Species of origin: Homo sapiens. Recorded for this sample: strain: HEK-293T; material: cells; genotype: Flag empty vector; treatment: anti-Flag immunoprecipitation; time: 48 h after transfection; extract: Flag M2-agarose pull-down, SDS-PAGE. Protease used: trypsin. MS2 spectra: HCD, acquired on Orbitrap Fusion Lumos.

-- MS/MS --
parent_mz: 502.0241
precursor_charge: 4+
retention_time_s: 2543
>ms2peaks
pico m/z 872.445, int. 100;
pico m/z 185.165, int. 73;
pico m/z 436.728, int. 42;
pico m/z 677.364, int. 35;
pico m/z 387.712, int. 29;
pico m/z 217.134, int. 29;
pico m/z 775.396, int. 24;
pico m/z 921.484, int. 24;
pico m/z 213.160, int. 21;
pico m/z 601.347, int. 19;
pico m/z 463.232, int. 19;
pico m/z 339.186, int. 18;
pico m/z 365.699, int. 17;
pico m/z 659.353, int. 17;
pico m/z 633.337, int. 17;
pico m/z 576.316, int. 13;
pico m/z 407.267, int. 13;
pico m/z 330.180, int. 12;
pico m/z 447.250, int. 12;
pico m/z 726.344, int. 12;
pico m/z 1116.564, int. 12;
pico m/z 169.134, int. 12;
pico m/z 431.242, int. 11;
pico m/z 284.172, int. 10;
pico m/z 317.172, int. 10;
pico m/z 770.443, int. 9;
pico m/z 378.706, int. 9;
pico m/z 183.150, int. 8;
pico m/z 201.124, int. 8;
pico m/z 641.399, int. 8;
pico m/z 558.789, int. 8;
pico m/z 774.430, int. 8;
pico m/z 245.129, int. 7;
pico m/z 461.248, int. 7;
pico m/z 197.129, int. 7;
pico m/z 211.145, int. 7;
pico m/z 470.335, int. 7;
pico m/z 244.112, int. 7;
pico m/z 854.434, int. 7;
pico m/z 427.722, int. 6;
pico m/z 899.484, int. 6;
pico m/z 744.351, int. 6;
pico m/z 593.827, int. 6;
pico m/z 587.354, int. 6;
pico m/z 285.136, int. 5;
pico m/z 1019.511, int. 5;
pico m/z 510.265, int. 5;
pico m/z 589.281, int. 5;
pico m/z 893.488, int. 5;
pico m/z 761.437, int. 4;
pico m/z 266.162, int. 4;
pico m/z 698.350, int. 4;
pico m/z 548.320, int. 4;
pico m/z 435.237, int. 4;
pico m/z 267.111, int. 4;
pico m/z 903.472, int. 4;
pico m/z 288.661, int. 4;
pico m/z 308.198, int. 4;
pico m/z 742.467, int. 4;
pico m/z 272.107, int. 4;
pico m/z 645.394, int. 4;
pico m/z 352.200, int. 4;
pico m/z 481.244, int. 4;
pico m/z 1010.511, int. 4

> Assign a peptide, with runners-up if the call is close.
1. IVPVEHLTPFPC[Propionamide]GIFHK (probable, 90%)

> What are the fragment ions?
{"y7": 872.445, "a2": 185.165, "y7 2+": 436.728, "internal PVEHLT": 677.364, "internal PF-CO": 217.134, "y6": 775.396, "b2": 213.160, "y5": 601.347, "internal PVEH": 463.232, "internal PVEHL": 576.316, "internal PC[Propionamide]GIFH": 726.344, "y9": 1116.564, "internal VP-CO": 169.134, "y3": 431.242, "y2": 284.172, "y5 3+": 201.124, "y9 2+": 558.789, "internal PF": 245.129, "internal VP": 197.129, "internal PC[Propionamide]-CO": 244.112, "internal FH": 285.136, "y8": 1019.511, "y8 2+": 510.265, "internal PC[Propionamide]GIF": 589.281, "y2-H2O": 266.162, "internal EH": 267.111, "internal PC[Propionamide]": 272.107, "internal HLT": 352.200, "internal EHLT": 481.244}

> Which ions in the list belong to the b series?
b2.